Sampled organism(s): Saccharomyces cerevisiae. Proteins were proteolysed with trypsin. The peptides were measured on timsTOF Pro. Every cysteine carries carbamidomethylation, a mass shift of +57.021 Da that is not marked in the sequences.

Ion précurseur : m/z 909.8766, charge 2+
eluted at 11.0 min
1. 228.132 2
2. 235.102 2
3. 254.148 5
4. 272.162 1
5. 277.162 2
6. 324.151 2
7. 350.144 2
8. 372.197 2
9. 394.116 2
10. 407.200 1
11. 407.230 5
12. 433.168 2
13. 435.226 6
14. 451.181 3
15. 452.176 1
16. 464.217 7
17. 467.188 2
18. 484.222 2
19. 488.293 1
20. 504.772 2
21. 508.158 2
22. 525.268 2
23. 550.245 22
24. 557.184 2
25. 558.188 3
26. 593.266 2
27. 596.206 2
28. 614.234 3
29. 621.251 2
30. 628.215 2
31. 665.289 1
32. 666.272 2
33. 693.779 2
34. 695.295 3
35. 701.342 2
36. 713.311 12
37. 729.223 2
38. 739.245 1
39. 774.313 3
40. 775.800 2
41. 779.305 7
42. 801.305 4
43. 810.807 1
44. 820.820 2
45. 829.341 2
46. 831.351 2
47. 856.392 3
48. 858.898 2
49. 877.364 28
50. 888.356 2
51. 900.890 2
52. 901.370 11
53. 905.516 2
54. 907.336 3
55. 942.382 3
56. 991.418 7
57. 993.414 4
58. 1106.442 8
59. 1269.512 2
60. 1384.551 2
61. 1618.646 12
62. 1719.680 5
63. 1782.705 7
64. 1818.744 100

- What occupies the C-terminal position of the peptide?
  Lysine, symbol K.

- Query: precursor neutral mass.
  Applying (m/z − 1.00728) × 2 yields 1817.739 Da.

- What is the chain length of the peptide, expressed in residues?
  16 amino acid residues.

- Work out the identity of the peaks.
  y3 at 407.200 | y4 at 464.217 | y6 at 666.272 | y8 at 877.364 | y9 at 991.418 | y10 at 1106.442 | y11 at 1269.512 | y12 at 1384.551 | y13 2+ at 774.313 | y14 at 1618.646 | y15 at 1719.680 | b3 at 272.162 | b4 at 435.226 | b5 at 550.245 | b6 at 713.311 | b8 at 942.382 | y14-NH3 2+ at 801.305 | b3-H2O at 254.148 | b6-H2O at 695.295 | a4 at 407.230 | parent-H2O 2+ at 900.890 | parent-NH3 2+ at 901.370 | parent at 1818.744 | TAYD internal at 451.181

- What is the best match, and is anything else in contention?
  * VTAYDYDNPNDSGMEK (0.99)

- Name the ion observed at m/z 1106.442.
  Peak at m/z 1106.442, assigned y10: the last 10 residues (DNPNDSGMEK), charge 1+.

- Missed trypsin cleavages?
  Missed sites: 0.

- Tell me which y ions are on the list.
  y3, y4, y6, y8, y9, y10, y11, y12, y13, y14 and y15.

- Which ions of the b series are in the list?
  b3, b4, b5, b6 and b8.